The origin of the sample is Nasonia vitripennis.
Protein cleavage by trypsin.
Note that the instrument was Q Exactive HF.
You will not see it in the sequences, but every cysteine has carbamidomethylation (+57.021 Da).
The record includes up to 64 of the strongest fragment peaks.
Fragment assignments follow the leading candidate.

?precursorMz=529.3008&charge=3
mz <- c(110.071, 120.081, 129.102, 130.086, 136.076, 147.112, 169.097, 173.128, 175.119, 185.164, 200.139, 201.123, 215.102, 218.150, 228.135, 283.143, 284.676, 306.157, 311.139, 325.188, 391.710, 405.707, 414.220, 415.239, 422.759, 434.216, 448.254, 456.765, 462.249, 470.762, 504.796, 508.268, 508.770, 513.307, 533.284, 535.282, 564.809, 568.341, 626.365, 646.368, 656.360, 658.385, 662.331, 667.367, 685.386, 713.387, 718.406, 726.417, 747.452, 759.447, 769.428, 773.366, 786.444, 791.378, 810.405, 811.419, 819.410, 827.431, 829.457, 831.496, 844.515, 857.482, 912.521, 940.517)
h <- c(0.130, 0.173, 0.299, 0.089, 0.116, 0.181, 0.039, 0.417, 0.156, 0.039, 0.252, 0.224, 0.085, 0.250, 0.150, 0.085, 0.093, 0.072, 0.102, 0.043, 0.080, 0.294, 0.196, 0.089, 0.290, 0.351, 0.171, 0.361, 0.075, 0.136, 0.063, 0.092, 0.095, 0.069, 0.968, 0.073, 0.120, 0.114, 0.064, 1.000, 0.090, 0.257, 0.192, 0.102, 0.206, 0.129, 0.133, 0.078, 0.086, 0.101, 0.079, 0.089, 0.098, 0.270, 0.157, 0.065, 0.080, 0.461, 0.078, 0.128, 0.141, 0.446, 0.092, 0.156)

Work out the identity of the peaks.
175.119 = y1 +R, 306.157 = y2 +M, 434.216 = y3 +Q, 533.284 = y4 +V, 646.368 = y5 +L, 759.447 = y6 +I, 713.387 = b6, 827.431 = b7 +N, 414.220 = b7++, 940.517 = b8 +I, 470.762 = b8++, 810.405 = b7-NH3, 405.707 = b7-NH3++, 462.249 = b8-NH3++, 912.521 = a8

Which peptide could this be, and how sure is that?
KREELGNILVQMR [99%]

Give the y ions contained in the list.
y1, y2, y3, y4, y5 and y6.

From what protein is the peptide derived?
60S ribosomal protein L36 (A0A7M7GBS5), residues 118 to 130 (other genes whose proteins hold it: 1).

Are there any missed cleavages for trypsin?
2 altogether: after K1 and R2.